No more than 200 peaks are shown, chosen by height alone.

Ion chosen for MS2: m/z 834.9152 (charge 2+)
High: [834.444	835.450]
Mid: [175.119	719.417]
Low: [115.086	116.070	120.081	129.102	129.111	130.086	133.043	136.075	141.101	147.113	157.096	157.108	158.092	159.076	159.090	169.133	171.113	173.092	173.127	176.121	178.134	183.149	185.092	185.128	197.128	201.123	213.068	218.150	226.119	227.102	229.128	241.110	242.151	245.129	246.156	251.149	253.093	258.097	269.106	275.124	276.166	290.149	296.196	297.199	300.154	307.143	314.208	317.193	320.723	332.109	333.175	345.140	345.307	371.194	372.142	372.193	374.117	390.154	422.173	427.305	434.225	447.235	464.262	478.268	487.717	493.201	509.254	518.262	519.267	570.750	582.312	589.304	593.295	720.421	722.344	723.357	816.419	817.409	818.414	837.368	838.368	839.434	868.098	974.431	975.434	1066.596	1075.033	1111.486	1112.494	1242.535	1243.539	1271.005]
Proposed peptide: LSILMHHDEEFAAR, probability 0.99
Modified residues: none; Molecular formula: C73H113N21O22S; Calculated mass: 1667.8090 Da; Precursor mass error: +4.1 ppm; Intensity explained: 32%; Backbone bonds with an ion: 12 of 13; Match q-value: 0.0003; Protein match: Fungal lipase-type domain-containing protein (CHLRE_09g390615v5, A0A2K3DE56); Species: Chlamydomonas reinhardtii; Observed mass: 1667.816 Da
Assignments:
120.08 → imm. F
157.11 → y1-H2O
158.09 → y1-NH3
173.13 → a2
175.12 → y1
176.12 → y1 iso1
201.12 → b2
229.13 → y2-NH3
241.11 → int MH-CO
245.13 → int LM
246.16 → y2
253.09 → int HD
269.11 → int MH
275.12 → int HH
290.15 → int FAA
296.20 → b3-H2O
297.20 → b3-H2O iso1
314.21 → b3
317.19 → y3
374.12 → int DEE
390.15 → int HHD
447.24 → y4-NH3
464.26 → y4
487.72 → y8++
593.30 → y5
722.34 → y6
837.37 → y7
838.37 → y7 iso1
974.43 → y8
975.43 → y8 iso1
1111.49 → y9
1112.49 → y9 iso1
1242.54 → y10
1243.54 → y10 iso1

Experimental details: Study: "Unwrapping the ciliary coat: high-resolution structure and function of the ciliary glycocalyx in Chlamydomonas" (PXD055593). Taxon: Chlamydomonas reinhardtii. The study characterises the ciliary glycocalyx of Chlamydomonas reinhardtii, whose main component is the mucin-like glycoprotein FMG1B, using cryo-EM, cryo-ET and proteomics, and compares wild type with fmg1b and fmg1a-fmg1b mutants. The runs deposited here are in-source CID LC-MS/MS analyses of isolated cilia from the wild-type strain, used to identify N-glycosites of FMG1B. Sample conditions: strain: M32; genotype: wild type; material: isolated cilia. Cleaved with trypsin. MS2 spectra: HCD, acquired on Q Exactive HF.